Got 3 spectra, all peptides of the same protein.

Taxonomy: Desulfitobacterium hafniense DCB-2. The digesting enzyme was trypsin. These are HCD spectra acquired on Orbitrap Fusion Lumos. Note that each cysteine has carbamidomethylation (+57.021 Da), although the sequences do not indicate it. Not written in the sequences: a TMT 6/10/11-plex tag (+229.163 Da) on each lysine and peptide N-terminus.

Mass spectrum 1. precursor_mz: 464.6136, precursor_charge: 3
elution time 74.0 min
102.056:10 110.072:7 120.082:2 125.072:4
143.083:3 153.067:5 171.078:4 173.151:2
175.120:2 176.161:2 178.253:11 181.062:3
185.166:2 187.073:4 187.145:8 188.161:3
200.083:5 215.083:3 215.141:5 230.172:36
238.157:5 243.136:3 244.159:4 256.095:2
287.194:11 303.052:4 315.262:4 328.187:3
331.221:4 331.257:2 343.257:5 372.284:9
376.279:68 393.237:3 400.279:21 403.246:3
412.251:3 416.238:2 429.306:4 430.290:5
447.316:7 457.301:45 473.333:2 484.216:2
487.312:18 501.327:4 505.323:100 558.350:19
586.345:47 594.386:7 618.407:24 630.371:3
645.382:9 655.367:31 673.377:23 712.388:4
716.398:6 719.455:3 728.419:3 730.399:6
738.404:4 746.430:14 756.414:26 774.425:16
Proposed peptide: GLGESTLEK
Probability correct: 99%
Identified fragments: y1 376.28, y2 505.32, y3 618.41, y4 719.46, b1 287.19, b2 400.28, b3 457.30, b4 586.35, b5 673.38, b6 774.43, y2-H2O 487.31, y2-H2O^2+ 244.16, b5-H2O 655.37, b6-H2O 756.41, a2 372.28, a3 429.31, a4 558.35, a5 645.38, a6 746.43, internal GE 187.07, internal TL-CO 187.15, internal TL 215.14, internal LE 243.14, imm(E) 102.06, whole tag 230.17

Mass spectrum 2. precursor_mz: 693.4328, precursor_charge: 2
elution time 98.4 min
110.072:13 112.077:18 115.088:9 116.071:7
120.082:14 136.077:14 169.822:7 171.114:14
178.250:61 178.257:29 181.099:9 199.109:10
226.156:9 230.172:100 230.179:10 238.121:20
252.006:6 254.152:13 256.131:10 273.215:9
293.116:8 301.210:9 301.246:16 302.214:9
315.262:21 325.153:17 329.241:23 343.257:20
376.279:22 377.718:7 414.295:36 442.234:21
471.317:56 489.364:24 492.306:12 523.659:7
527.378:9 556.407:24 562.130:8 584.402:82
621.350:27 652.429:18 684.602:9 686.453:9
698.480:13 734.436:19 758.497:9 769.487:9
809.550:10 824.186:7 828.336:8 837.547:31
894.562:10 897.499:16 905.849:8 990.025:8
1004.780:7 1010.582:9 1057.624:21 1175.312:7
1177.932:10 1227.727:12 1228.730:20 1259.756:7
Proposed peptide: VYELYLK
Probability correct: 99%
Identified fragments: y1 376.28, y2 489.36, y3 652.43, y5 894.56, y6 1057.62, b1 329.24, b2 492.31, b3 621.35, b4 734.44, b5 897.50, b6 1010.58, a1 301.25, imm(Y) 136.08, whole tag 230.17

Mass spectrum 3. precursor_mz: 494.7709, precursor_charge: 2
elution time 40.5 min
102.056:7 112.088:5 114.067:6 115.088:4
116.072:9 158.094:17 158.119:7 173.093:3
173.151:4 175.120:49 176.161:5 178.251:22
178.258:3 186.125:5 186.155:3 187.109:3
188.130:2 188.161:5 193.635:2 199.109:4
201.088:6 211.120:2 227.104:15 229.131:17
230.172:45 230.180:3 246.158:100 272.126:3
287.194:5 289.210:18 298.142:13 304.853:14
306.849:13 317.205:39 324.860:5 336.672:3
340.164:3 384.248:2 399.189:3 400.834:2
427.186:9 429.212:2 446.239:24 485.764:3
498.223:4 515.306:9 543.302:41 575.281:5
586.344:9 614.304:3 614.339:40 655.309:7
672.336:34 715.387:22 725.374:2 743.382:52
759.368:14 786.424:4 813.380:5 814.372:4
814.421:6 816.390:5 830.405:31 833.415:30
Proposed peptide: SPEAEAR
Probability correct: 99%
Identified fragments: y1 175.12, y2 246.16, y4 446.24, y5 575.28, y6 672.34, y6^2+ 336.67, b1 317.21, b3 543.30, b4 614.34, b5 743.38, b6 814.42, y1-NH3 158.09, y2-NH3 229.13, y4-NH3 429.21, y6-NH3 655.31, b5-H2O 725.37, a1 289.21, a3 515.31, a4 586.34, a5 715.39, a6 786.42, precursor-H2O^2+ 485.76, internal EA-CO 173.09, internal PE-CO 199.11, internal EA 201.09, internal PE 227.10, internal AEA 272.13, internal PEA 298.14, internal PEAE 427.19, internal PEAEA 498.22, imm(E) 102.06, imm(R-NH3) 112.09, whole tag 230.17

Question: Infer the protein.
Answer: ATP-dependent DNA helicase (Dhaf_1514, B8FP41).

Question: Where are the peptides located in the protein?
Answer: VYELYLK (171-177), GLGESTLEK (416-424), SPEAEAR (499-505).

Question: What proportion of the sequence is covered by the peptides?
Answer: 23 of its 755 residues (3%).